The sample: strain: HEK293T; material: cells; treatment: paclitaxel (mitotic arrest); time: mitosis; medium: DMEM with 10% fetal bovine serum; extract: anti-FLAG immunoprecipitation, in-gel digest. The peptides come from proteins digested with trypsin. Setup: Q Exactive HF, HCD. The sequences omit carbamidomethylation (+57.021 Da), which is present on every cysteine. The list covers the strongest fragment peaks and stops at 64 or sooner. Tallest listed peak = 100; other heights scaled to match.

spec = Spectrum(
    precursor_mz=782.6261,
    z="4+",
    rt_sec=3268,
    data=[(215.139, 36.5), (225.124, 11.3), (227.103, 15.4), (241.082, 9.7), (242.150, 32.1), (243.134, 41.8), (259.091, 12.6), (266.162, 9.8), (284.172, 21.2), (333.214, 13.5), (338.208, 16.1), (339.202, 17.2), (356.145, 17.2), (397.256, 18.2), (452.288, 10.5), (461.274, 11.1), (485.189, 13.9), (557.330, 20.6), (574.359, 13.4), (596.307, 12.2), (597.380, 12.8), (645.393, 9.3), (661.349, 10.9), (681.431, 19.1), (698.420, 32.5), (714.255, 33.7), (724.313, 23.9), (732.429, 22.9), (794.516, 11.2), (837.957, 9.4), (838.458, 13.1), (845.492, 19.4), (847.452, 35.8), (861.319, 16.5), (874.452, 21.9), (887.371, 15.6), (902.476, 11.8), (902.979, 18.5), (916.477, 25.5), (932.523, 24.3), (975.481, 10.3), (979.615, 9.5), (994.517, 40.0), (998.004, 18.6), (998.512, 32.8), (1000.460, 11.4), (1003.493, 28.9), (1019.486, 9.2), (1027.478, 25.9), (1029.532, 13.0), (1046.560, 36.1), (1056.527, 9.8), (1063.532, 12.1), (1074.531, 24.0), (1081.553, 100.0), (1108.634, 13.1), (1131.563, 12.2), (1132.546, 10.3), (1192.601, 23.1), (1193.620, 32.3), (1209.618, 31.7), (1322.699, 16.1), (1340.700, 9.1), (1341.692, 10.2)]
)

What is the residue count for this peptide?
Peptide length = 27 residues.

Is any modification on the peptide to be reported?
The answer is no.

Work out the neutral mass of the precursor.
First m/z − 1.00728, then × 4: 3126.475 Da.

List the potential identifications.
SKIEVSTEEAPEEENDFFNSFTTVLHK
Certainty: firm

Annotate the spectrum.
266.162 → y2-H2O
284.172 → y2
356.145 → int(PEE)
397.256 → y3
485.189 → int(PEEE)
557.330 → b5
698.420 → y6
714.255 → int(PEEEND)
845.492 → y7
874.452 → b8
932.523 → y8
1003.493 → b9
1027.478 → y17++
1029.532 → y9-NH3
1046.560 → y9
1056.527 → b10-H2O
1074.531 → b10
1322.699 → y11-H2O
1340.700 → y11
1341.692 → y11 isotope

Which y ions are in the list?
y2, y3, y6, y7, y8, y9, y11 and y17.